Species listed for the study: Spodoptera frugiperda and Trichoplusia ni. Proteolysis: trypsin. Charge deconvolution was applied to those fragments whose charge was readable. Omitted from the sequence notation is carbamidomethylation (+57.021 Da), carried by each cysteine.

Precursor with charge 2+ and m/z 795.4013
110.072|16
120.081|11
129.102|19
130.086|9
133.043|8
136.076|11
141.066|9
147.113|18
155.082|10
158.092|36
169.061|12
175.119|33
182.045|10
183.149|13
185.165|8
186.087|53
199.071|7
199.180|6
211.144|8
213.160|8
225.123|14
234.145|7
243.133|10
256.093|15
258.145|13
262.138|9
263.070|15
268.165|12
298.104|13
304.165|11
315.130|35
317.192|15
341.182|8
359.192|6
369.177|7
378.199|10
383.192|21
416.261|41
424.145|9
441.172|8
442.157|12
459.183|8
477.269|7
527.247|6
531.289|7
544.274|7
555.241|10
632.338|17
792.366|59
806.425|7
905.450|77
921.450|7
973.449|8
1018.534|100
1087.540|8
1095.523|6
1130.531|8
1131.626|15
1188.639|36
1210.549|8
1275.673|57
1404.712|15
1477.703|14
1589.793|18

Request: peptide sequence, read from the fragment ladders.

Precursor m/z = 795.4013, charge = 2+, neutral mass = 1588.788 Da.

Reading the y ions from the C-terminus, with water plus a proton (19.018) as the start:
y1 175.119: +156.101 = R
y3 317.192: +142.073 = perhaps A + A
y4 416.261: +99.069 = V
y5 531.289: +115.028 = D
y6 632.338: +101.049 = T
y7 792.366: +160.028 = C(+57.02)
y8 905.450: +113.084 = L/I
y9 1018.534: +113.084 = L/I
y10 1131.626: +113.092 = L/I
y11 1188.639: +57.013 = G
y12 1275.673: +87.034 = S
y13 1404.712: +129.039 = E
Final y -> MH+: 185.08 = maybe A + N, or G + Q; order not shown

The b series is read from the N-terminus and starts from a proton (1.007):
b2 186.087: +185.080 = maybe A + N, or G + Q; order not shown
b3 315.130: +129.043 = E
b5 459.183: +144.053 = maybe G + S; order not shown

Reading, N- to C-terminus: (185.080 Da)ESGLLLCTDV(142.073 Da)R (unresolved stretches are given as masses). Read L as L or I.

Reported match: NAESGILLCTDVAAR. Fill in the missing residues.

185.080 Da is NA, whose residues add up to 185.080.
142.073 Da is AA, whose residues add up to 142.074.
Peptide mass: 1588.788 Da (calculated).

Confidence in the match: confident
Fragment annotation: 133.043 imm. C(cam); 158.092 a2; 169.061 b2-NH3; 175.119 y1; 186.087 b2; 258.145 int. SGI; 298.104 b3-NH3; 315.130 b3; 317.192 y3; 416.261 y4; 441.172 b5-H2O; 442.157 b5-NH3; 459.183 b5; 531.289 y5; 555.241 b6-NH3; 632.338 y6; 792.366 y7; 905.450 y8; 1018.534 y9; 1131.626 y10; 1188.639 y11; 1275.673 y12; 1404.712 y13; 1589.793 prec